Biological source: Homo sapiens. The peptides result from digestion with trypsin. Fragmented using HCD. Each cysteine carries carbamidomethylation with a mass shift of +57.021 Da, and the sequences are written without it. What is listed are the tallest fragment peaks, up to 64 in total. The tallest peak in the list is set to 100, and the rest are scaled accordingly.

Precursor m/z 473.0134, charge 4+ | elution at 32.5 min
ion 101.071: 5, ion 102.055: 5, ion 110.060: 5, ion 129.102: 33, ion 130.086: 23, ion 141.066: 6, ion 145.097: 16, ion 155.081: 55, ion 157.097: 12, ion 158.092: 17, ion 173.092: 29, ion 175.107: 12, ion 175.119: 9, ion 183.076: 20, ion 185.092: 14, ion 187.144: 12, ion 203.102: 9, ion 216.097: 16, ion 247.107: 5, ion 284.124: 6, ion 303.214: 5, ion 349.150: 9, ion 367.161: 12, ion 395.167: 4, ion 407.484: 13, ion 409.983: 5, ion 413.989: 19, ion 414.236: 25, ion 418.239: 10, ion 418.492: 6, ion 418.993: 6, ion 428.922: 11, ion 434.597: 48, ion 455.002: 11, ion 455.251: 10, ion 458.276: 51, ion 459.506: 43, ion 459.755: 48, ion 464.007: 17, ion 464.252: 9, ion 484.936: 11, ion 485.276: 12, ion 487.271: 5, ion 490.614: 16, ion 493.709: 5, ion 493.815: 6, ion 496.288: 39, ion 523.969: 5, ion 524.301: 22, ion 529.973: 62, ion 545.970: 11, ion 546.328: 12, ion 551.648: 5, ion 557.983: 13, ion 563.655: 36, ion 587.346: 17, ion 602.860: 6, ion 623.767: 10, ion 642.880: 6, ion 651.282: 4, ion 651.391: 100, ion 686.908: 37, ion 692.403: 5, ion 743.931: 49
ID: EATTNAPFRLNKKDRK
Assignment confidence: 99%
Elemental formula: C81H137N27O25
Matched intensity: 54%
Cleavages seen: 9 of 15
Protein: Leukocyte elastase inhibitor (SERPINB1, P30740)
Location: 178-193
Species: Homo sapiens
Neutral mass: 1888.024 Da
Residues whose order the peaks leave open: E1-A2, F8-K12, R15-K16
Fragment ions:
102.06: a1
129.10: y1-H2O
130.09: y1-NH3
173.09: a2
175.11: internal-TT-CO
183.08: b2-H2O
185.09: internal-TT-H2O
203.10: internal-TT
216.10: internal-TN
284.12: b3-H2O
303.21: y2
418.24: y3
434.60: y10 3+
458.28: y11 3+
496.29: y12 3+
529.97: y13 3+
546.33: y4
563.66: y14 3+
602.86: y9 2+
642.88: y10-NH3 2+
651.39: y10 2+
686.91: y11 2+
743.93: y12 2+